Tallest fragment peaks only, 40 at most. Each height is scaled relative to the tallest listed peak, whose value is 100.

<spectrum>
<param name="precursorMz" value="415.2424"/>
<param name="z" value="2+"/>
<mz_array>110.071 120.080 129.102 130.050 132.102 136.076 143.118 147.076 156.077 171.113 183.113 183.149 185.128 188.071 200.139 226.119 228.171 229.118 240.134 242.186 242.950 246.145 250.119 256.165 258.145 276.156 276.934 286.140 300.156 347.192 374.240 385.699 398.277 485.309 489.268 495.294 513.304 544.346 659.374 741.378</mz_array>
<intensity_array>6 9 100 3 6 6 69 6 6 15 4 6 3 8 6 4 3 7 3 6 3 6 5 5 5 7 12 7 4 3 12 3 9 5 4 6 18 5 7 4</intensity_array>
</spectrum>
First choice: AVDGLKVQ (confidence 99%)
Chemical formula: C36H64N10O12
Intensity explained: 37%
Bonds covered: 5 of 7
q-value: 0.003
Source protein: NADH-ubiquinone oxidoreductase 75 kDa subunit, mitochondrial (nuo-5, Q9N4Y8)
Protein positions: 296-303
Neutral mass: 828.470 Da
Residues the ladder does not order: A1-V2, G4-L5
Assigned peaks:
y(1)-NH3: 130.050
a(2): 143.118
y(1): 147.076
b(2): 171.113
y(2)-NH3: 229.118
y(2): 246.145
a(3): 258.145
b(3): 286.140
y(3): 374.240
int GLKV: 398.277
y(5): 544.346
y(6): 659.374

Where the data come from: Derived from Caenorhabditis elegans. Recorded for this sample: strain: syp-4::ha(ie29); gfp::cosa-1(meIs8); genotype: HA-tagged SYP-4, GFP-tagged COSA-1; material: meiotic nuclei from germline; time: young adult (48 hours after L1); medium: peptone-enriched nematode growth medium with E. coli OP50; treatment: bait: anti-HA antibody (SYP-4::HA); extract: anti-HA immunoprecipitation, in-gel digestion. Digestion: chymotrypsin.